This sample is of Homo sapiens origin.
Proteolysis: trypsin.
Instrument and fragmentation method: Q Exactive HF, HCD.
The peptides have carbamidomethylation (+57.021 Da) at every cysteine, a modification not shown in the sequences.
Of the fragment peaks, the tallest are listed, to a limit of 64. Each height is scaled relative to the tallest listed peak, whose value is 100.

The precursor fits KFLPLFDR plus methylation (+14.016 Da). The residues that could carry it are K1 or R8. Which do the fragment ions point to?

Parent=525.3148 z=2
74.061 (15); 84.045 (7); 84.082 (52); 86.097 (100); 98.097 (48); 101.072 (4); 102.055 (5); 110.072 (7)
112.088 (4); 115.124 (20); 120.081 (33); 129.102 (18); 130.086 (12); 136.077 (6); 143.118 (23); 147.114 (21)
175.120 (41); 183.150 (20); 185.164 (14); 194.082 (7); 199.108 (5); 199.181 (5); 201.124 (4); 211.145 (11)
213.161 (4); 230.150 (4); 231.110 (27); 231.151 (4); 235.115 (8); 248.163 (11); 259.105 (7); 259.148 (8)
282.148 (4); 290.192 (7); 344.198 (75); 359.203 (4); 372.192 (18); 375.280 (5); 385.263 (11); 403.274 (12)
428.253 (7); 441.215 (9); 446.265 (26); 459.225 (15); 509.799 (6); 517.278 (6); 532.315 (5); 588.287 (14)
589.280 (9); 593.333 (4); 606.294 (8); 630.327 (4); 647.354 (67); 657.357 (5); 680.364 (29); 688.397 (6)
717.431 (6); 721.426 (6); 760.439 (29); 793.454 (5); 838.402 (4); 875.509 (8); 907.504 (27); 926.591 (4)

The assignment to K1 agrees with y1 at 175.120, y5 at 647.354 and y6 at 760.439, while the assignment to R8 does not. Modified at K1: K[+14.0157]FLPLFDR.

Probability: 90%
Matched peaks: imm. L/I at 86.10; imm. R-NH3 at 112.09; a1 at 115.12; imm. F at 120.08; y1 at 175.12; a3 at 375.28; b3-H2O at 385.26; b3 at 403.27; y5-NH3 at 630.33; y5 at 647.35; y6 at 760.44; b7 at 875.51; y7 at 907.50